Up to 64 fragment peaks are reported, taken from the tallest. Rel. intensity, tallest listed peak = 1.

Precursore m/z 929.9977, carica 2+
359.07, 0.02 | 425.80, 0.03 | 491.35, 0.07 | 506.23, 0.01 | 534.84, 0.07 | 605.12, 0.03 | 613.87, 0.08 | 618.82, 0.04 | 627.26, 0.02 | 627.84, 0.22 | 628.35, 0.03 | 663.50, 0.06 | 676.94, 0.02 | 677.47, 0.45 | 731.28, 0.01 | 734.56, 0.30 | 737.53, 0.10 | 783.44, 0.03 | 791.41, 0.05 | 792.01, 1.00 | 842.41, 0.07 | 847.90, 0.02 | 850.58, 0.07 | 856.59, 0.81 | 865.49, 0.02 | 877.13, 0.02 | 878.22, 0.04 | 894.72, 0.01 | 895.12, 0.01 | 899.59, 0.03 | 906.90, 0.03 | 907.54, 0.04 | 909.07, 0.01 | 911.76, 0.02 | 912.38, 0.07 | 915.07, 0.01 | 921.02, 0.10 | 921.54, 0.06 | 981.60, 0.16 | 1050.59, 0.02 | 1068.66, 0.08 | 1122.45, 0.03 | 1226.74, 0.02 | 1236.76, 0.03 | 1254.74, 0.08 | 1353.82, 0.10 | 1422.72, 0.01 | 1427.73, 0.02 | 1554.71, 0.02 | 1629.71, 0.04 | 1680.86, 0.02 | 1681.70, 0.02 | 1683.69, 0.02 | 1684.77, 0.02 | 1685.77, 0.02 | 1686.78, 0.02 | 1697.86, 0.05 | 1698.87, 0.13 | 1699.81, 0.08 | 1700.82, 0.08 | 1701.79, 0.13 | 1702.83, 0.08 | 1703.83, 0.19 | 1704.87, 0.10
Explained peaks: 506.23 (y4) | 605.12 (y5 +V) | 791.41 (y6 +W) | 878.22 (y7 +S) | 1122.45 (y9 +LM) | 737.53 (b1 +(+304.21)-K(+304.21)) | 850.58 (b2 +L) | 981.60 (b3 +M) | 1068.66 (b4 +S) | 1254.74 (b5 +W) | 627.84 (b5(2+)) | 1353.82 (b6 +V) | 677.47 (b6(2+)) | 734.56 (b7(2+) +N) | 792.01 (b8(2+) +D) | 856.59 (b9(2+) +E) | 1236.76 (b5-H2O) | 921.02 (p-H2O(2+))
Sequence: (+304.21)-K(+304.21)LMSWVNDEE
Estimated confidence: 99%
Other contenders: none
Modifications: a TMTpro tag on the N-terminus and a TMTpro tag on K1; Molecular formula: C70[13C]14H133N15[15N]4O25S; Calculated mass: 1857.9792 Da; Precursor error: +0.9 ppm; Bond coverage: 9 of 9; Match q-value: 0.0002; Residues the ladder does not order: none

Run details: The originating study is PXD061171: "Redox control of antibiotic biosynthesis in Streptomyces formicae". Organism of origin: Streptomyces formicae. Conditions of this sample: material: whole-cell biomass; medium: SFM agar; time: 5 days growth. Digestion enzyme: trypsin. Spectra from Orbitrap Eclipse, fragmentation method CID. Low-resolution MS/MS; allow 0.5 m/z on fragment masses.